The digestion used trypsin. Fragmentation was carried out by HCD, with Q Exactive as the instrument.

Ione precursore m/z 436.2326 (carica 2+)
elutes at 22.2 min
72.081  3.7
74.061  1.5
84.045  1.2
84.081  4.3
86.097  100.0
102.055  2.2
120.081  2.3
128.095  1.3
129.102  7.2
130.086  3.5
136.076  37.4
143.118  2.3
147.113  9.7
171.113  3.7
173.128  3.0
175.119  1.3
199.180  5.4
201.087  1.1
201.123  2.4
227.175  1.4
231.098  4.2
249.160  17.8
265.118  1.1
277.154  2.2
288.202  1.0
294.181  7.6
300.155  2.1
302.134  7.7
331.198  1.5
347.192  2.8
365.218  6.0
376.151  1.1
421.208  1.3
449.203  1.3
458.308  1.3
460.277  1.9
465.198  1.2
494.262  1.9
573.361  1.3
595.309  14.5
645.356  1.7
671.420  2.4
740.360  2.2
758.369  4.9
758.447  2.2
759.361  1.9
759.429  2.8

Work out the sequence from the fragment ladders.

At charge 2+, a precursor m/z of 436.2326 gives a neutral mass of 870.451 Da.

Reading the y ions from the C-terminus, with water plus a proton (19.018) as the start:
y1 147.113: +128.095 = K
y2 294.181: +147.068 = F
y3 365.218: +71.037 = A
y4 494.262: +129.044 = E
y5 595.309: +101.047 = T
y6 758.369: +163.060 = Y
Difference between MH+ and the last y ion: 113.09 = L/I

The assignment is LYTEAFK, and calculation gives its mass as 870.449 Da. The masses do not tell L from I, so that choice is not read from the ladders.

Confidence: 0.99
Fragment annotation: 74.061 is immonium T, 84.045 is immonium E-H2O, 84.081 is immonium K-NH3, 86.097 is immonium L/I, 102.055 is immonium E, 120.081 is immonium F, 129.102 is y1-H2O, 130.086 is y1-NH3, 136.076 is immonium Y, 147.113 is y1, 201.087 is internal-EA, 231.098 is internal-TE, 249.160 is a2, 265.118 is internal-YT, 277.154 is b2, 294.181 is y2, 302.134 is internal-TEA, 365.218 is y3, 449.203 is internal-TEAF, 465.198 is internal-YTEA, 494.262 is y4, 595.309 is y5, 740.360 is y6-H2O, 758.369 is y6
Likely also present: LGEIIAEK/2 at m/z 436.76, with 171.113 is b2, 300.155 is b3, 347.192 is y3, 460.277 is y4, 573.361 is y5, 759.429 is y7